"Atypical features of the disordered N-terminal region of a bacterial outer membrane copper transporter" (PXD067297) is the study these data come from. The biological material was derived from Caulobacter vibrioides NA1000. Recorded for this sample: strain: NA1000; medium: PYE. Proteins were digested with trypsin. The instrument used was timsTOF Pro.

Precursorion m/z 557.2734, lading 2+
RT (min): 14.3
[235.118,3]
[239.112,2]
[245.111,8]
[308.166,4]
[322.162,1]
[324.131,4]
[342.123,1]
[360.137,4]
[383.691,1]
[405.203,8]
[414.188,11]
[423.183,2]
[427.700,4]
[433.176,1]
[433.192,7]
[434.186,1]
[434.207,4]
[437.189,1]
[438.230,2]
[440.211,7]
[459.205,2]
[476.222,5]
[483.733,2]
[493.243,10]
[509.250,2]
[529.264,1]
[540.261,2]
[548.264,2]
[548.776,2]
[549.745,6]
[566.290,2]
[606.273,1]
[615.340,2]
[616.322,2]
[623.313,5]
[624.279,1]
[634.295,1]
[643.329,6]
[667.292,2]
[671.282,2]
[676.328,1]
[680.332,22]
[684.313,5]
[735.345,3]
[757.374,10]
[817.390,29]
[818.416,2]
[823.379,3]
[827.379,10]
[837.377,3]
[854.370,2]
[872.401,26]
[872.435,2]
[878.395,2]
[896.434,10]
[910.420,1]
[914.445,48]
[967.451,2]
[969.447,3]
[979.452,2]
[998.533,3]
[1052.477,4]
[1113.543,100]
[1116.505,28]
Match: GAAPHGGGAFSGK
Reliability: confident
Mods: none
Chemical formula: C48H72N16O15
Calculated monoisotopic mass: 1112.5363 Da
Mass error: -3.6 ppm
Matched intensity: 53%
Cleavages seen: 10 of 12
From protein: Methionine adenosyltransferase (metK, A0A0H3C5U2)
Precursor neutral mass: 1112.532 Da
Termini: one end was not made by the enzyme
Peak identities:
[235.118,3] n/a
[239.112,2] n/a
[245.111,8] n/a
[308.166,4] n/a
[322.162,1] n/a
[324.131,4] n/a
[342.123,1] n/a
[360.137,4] n/a
[383.691,1] n/a
[405.203,8] n/a
[414.188,11] n/a
[423.183,2] n/a
[427.700,4] n/a
[433.176,1] n/a
[433.192,7] n/a
[434.186,1] n/a
[434.207,4] b5
[437.189,1] n/a
[438.230,2] y4
[440.211,7] n/a
[459.205,2] n/a
[476.222,5] n/a
[483.733,2] n/a
[493.243,10] y11(2+)
[509.250,2] n/a
[529.264,1] n/a
[540.261,2] n/a
[548.264,2] b7
[548.776,2] n/a
[549.745,6] n/a
[566.290,2] y6
[606.273,1] y7-NH3
[615.340,2] n/a
[616.322,2] n/a
[623.313,5] y7
[624.279,1] n/a
[634.295,1] n/a
[643.329,6] n/a
[667.292,2] n/a
[671.282,2] n/a
[676.328,1] n/a
[680.332,22] y8
[684.313,5] n/a
[735.345,3] n/a
[757.374,10] n/a
[817.390,29] y9
[818.416,2] n/a
[823.379,3] b10
[827.379,10] n/a
[837.377,3] n/a
[854.370,2] n/a
[872.401,26] n/a
[872.435,2] n/a
[878.395,2] n/a
[896.434,10] y10-H2O
[910.420,1] b11
[914.445,48] y10
[967.451,2] b12
[969.447,3] n/a
[979.452,2] n/a
[998.533,3] n/a
[1052.477,4] n/a
[1113.543,100] precursor
[1116.505,28] n/a